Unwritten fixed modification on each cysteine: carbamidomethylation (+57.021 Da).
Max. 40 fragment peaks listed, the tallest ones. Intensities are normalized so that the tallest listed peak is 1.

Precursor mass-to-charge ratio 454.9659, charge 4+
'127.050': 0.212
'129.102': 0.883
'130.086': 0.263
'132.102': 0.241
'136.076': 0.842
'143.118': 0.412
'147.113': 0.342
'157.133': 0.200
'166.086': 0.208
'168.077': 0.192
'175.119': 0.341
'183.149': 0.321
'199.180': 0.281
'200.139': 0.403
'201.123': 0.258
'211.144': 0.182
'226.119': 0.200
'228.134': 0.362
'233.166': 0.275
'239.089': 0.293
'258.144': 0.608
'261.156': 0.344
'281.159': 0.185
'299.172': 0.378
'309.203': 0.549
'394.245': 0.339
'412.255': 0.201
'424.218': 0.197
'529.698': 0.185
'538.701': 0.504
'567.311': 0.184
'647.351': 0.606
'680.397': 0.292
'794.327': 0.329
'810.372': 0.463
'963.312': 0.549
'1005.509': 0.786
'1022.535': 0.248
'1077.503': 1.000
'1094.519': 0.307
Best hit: QGLLPLTFADPSDYNK with a calcium ion in place of two protons (+37.947 Da); the site is not settled (0.40); or none of these (0.60)
Identified fragments:
'127.050': 0.212 [?]
'129.102': 0.883 [y1-H2O]
'130.086': 0.263 [y1-NH3]
'132.102': 0.241 [?]
'136.076': 0.842 [immonium Y]
'143.118': 0.412 [?]
'147.113': 0.342 [y1]
'157.133': 0.200 [?]
'166.086': 0.208 [?]
'168.077': 0.192 [b2-H2O]
'175.119': 0.341 [?]
'183.149': 0.321 [?]
'199.180': 0.281 [?]
'200.139': 0.403 [?]
'201.123': 0.258 [?]
'211.144': 0.182 [?]
'226.119': 0.200 [?]
'228.134': 0.362 [?]
'233.166': 0.275 [?]
'239.089': 0.293 [?]
'258.144': 0.608 [?]
'261.156': 0.344 [y2]
'281.159': 0.185 [b3-H2O]
'299.172': 0.378 [b3]
'309.203': 0.549 [?]
'394.245': 0.339 [b4-H2O]
'412.255': 0.201 [b4]
'424.218': 0.197 [y3]
'529.698': 0.185 [?]
'538.701': 0.504 [y9-H2O 2+]
'567.311': 0.184 [?]
'647.351': 0.606 [?]
'680.397': 0.292 [?]
'794.327': 0.329 [?]
'810.372': 0.463 [?]
'963.312': 0.549 [?]
'1005.509': 0.786 [?]
'1022.535': 0.248 [?]
'1077.503': 1.000 [?]
'1094.519': 0.307 [b10]

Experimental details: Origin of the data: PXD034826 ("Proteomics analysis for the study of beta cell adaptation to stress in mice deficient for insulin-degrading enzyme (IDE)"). Organism(s): Mus musculus. Conditions of this sample: strain: NOD; material: pancreatic islets. Peptides were generated by digestion with trypsin. Mass spectrometer: timsTOF. Peaks come from MaxQuant's processed lists, in which most multiply charged fragments are given as 1+.